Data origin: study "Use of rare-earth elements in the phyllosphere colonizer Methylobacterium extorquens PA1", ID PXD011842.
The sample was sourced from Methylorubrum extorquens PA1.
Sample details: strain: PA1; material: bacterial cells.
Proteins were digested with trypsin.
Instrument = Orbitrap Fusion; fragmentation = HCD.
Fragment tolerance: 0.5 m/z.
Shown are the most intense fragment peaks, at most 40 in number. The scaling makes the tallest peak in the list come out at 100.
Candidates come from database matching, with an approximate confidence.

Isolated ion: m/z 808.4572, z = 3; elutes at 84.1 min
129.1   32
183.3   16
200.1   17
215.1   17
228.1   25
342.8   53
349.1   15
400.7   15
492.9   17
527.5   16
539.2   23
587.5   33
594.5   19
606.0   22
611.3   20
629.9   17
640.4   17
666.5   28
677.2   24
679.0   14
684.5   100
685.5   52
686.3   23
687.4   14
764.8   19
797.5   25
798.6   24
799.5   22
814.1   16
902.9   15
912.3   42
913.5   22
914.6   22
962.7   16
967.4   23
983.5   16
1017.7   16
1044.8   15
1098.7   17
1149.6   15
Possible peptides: {"VKYVIGPDGSPLTIADLPPITTR": 0.90}
Modified residues: none
Formula: C111H183N27O33
Bonds covered: 6 of 22
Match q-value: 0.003
Protein: DUF1153 domain-containing protein (BK022_26290, A0A1S1NZQ3)
Protein positions: 9-31
Fragment matches:
y6+ 684.5
y6++ 342.8
y6+ 13C 685.5
y8+ 912.3
y5+ 587.5
b2+ 228.1
y7+ 797.5
y19++ or b19++ 967.4
y21++ 1098.7
a2+ 200.1
b16++ 814.1
y9+ 983.5